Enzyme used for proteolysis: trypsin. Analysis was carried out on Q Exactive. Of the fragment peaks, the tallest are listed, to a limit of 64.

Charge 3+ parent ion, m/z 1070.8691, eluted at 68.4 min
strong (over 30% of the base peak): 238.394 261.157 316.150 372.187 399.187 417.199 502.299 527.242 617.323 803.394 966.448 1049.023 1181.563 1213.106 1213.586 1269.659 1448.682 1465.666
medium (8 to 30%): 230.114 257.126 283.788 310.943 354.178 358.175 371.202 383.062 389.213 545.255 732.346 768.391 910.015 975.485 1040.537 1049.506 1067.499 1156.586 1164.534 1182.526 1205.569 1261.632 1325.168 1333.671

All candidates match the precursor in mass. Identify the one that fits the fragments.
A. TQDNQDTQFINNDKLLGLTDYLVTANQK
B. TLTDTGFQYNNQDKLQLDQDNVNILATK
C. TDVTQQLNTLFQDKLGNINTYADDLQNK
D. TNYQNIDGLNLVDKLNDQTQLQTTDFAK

Answer: C, TDVTQQLNTLFQDKLGNINTYADDLQNK.

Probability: 99%
Identified fragments:
ion	m/z
int. TQ	230.11
int. QQ	257.13
y2	261.16
b3	316.15
int. TQQ	358.18
y3-H2O	371.20
y3-NH3	372.19
y3	389.21
b4-H2O	399.19
b4	417.20
y4	502.30
b5-H2O	527.24
b5	545.26
y5	617.32
y6	732.35
b7-H2O	768.39
y7	803.39
y8	966.45
y17++	975.49
y18++	1049.02
y9-H2O	1049.51
y9	1067.50
y10-NH3	1164.53
y10	1181.56
y21++	1213.11
b11	1261.63
y22++	1269.66
y23-NH3++	1325.17
y23++	1333.67
y13-NH3	1448.68
y13	1465.67